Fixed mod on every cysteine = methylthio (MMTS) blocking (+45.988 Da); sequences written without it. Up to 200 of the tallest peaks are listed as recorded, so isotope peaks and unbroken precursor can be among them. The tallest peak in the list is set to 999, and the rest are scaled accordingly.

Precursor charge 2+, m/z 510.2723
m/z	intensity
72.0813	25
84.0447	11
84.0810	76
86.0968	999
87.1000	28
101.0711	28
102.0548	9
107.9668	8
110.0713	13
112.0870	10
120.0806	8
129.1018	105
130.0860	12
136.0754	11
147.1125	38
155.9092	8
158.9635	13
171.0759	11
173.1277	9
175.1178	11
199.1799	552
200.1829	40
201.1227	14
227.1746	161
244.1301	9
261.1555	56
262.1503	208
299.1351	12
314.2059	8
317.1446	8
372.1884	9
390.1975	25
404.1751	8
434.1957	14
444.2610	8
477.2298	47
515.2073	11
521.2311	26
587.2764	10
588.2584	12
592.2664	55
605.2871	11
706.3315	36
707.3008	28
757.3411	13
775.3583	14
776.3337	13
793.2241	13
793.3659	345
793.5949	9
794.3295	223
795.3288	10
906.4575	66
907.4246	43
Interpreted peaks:
147.1125	y1 +K
261.1555	y2 +N
390.1975	y3 +E
477.2298	y4 +S
605.2871	y5 +Q
706.3315	y6 +T
793.3659	y7 +S
906.4575	y8 +L
227.1746	b2 +IL
314.2059	b3 +S
129.1018	y1-H2O
130.0860	y1-NH3
244.1301	y2-NH3
372.1884	y3-H2O
587.2764	y5-H2O
588.2584	y5-NH3
775.3583	y7-H2O
776.3337	y7-NH3
199.1799	a2
173.1277	internal LS-CO
201.1227	internal LS
299.1351	internal STQ-H2O
317.1446	internal STQ
404.1751	internal STQS
84.0447	imm E-H2O
84.0810	imm K-NH3
86.0968	imm L/I
101.0711	imm Q
102.0548	imm E
87.1000	imm L/I isotope
200.1829	a2 isotope
First choice: ILSTQSENK [high]
Modified residues: none; Mass error: +0.5 ppm; Intensity explained: 78%; Backbone bonds with an ion: 8 of 8; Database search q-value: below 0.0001; From protein: Intermembrane lipid transfer protein VPS13 (VPS13, Q07878); Protein's organism: Saccharomyces cerevisiae; Residues the ladder does not order: none

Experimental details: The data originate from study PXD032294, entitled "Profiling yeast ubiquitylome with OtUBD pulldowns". Organism of origin: Saccharomyces cerevisiae. Conditions of this sample: material: whole cell lysate, affinity pulldown eluate; medium: YPD; time: mid-exponential phase. Proteolytic enzyme: trypsin. Instrument = Q Exactive.